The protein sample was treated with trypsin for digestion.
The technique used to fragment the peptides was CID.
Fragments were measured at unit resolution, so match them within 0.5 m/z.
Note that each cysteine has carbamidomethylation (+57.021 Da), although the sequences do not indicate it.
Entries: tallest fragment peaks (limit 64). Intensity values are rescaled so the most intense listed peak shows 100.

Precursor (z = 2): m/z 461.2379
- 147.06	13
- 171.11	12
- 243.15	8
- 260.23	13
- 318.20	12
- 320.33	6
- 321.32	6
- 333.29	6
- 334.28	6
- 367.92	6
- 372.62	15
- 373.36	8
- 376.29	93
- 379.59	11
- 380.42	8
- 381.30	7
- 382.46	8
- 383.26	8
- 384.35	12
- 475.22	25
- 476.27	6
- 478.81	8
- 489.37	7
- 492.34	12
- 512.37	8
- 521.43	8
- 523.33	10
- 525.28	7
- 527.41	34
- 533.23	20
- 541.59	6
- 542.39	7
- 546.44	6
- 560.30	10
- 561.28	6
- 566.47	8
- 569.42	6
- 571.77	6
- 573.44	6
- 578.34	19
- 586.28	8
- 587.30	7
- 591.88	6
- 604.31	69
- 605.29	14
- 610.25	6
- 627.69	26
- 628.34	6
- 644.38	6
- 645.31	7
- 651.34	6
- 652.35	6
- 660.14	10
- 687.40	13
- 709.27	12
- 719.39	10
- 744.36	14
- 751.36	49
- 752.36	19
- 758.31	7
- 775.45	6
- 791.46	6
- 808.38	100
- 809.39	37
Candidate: LGM[Oxidation]ENTLK
Posterior probability: 0.99
Other contenders: none found
Elemental formula: C38H68N10O14S; Monoisotopic mass: 920.4637 Da; Error: -2.7 ppm; Bond coverage: 6 of 7; Protein match: Putative Flp pilus-assembly TadG-like N-terminal domain-containing protein (Bd0148, Q6MRD9); Organism: Bdellovibrio bacteriovorus; Observed mass: 920.461 Da; Order not shown by the fragments: N5-T6
Labelled peaks:
| m/z | ion |
|---|---|
| 147.06 | y1 |
| 260.23 | y2 |
| 475.22 | y4 |
| 604.31 | y5 |
| 751.36 | y6 |
| 376.29 | y6^2 |
| 808.38 | y7 |
| 171.11 | b2 |
| 318.20 | b3 |
| 775.45 | b7 |
| 243.15 | y2-NH3 |
| 586.28 | y5-H2O |
| 645.31 | b6-NH3 |
| 758.31 | b7-NH3 |
| 533.23 | a5 |
| 476.27 | y4 isotope |
| 605.29 | y5 isotope |
| 752.36 | y6 isotope |
| 809.39 | y7 isotope |